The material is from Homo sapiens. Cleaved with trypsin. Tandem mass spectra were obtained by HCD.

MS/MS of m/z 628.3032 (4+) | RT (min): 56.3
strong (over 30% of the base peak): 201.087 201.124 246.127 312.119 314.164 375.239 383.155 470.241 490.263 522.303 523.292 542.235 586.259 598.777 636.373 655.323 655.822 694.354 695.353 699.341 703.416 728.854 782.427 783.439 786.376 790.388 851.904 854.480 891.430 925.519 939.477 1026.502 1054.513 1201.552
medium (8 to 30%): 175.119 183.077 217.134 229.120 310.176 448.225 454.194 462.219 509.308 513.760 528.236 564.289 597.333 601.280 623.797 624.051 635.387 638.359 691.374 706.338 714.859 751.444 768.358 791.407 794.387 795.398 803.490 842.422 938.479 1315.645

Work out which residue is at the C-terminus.
Arginine, symbol R.

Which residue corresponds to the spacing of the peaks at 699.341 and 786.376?
Between the peaks lies a gap of 87.035, matching serine (S), for which the residue mass is 87.032.

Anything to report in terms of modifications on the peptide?
Yes, the peptide has carbamidomethylation on C10.

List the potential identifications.
- AGRDGEISHC[Carbamidomethyl]LLFYTYHDVTR [99%]

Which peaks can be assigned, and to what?
m/z 175.119: y1
m/z 375.239: y3
m/z 490.263: y4
m/z 314.164: y5 2+
m/z 790.388: y6
m/z 891.430: y7
m/z 1054.513: y8
m/z 1201.552: y9
m/z 601.280: y9 2+
m/z 794.387: y12 2+
m/z 586.259: b6
m/z 699.341: b7
m/z 786.376: b8
m/z 462.219: b9 2+
m/z 542.235: b10 2+
m/z 598.777: b11 2+
m/z 655.323: b12 2+
m/z 728.854: b13 2+
m/z 768.358: b8-H2O
m/z 851.904: b15-H2O 2+
m/z 623.797: precursor-H2O 4+
m/z 624.051: precursor-NH3 4+
m/z 655.822: b12 2+ isotope
Another precursor seems to contribute: EAEAAFLNVYK (2+), giving b2 201.087, y2 310.176, y4 523.292, y5 636.373, y6 783.439, y7 854.480, y8 925.519